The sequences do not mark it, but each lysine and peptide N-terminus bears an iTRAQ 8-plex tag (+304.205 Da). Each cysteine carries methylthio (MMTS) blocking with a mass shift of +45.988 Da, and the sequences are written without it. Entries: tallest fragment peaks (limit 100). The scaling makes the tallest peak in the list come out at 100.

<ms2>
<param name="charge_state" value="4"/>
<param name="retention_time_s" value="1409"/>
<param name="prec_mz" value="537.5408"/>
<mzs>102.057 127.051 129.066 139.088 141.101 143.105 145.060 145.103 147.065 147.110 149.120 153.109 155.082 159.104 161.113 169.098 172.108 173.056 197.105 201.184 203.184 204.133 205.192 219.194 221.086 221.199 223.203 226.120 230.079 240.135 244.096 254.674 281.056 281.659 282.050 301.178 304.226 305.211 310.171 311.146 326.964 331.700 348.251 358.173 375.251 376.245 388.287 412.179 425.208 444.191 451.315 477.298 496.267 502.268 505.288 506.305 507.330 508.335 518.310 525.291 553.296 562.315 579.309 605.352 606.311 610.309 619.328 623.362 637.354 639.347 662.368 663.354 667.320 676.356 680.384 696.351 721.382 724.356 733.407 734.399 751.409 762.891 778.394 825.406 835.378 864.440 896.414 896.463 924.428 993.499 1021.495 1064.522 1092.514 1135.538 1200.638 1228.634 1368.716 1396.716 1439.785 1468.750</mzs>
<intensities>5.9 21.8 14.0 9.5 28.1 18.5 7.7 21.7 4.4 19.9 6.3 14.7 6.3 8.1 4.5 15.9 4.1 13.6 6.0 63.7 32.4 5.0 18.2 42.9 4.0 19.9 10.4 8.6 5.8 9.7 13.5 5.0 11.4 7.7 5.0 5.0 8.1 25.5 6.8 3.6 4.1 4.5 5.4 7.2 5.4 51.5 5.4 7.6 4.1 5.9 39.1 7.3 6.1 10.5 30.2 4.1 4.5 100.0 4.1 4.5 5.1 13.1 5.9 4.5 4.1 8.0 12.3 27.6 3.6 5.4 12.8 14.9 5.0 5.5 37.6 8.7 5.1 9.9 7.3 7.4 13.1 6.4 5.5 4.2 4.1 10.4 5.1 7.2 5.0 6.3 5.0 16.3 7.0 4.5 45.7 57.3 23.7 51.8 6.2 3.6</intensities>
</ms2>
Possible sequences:
  AEGGGGGGRPGAPAAGDGK: very strong, 99%
Elemental formula: C75[13C]14H147N29[15N]2O30
Monoisotopic mass: 2146.1341 Da
Mass error: +0.0 ppm
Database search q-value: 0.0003
Protein's organism: Homo sapiens
Measured neutral mass: 2146.134 Da
Order taken from the database: G6-R9, P10-G11
Peak identities: 226.120 -> internal-PGA; 240.135 -> internal-APA; 254.674 -> y2²⁺; 305.211 -> cleaved tag; 348.251 -> a1; 376.245 -> b1; 412.179 -> internal-PAAGD; 451.315 -> y1; 477.298 -> a2; 502.268 -> b9²⁺; 505.288 -> b2; 508.335 -> y2; 562.315 -> b3; 579.309 -> b11²⁺; 605.352 -> y3-H2O; 606.311 -> b12-NH3²⁺; 619.328 -> b4; 623.362 -> y3; 662.368 -> y4-H2O; 663.354 -> b13²⁺; 676.356 -> b5; 680.384 -> y4; 733.407 -> y5-H2O; 734.399 -> y5-NH3; 751.409 -> y5; 762.891 -> b16²⁺; 1200.638 -> a12; 1228.634 -> b12; 1368.716 -> a14; 1396.716 -> b14

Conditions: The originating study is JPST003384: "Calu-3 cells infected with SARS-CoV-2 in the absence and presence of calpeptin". The sample material stems from Homo sapiens. Digestion protease: trypsin. Tandem mass spectra were obtained on TripleTOF 5600.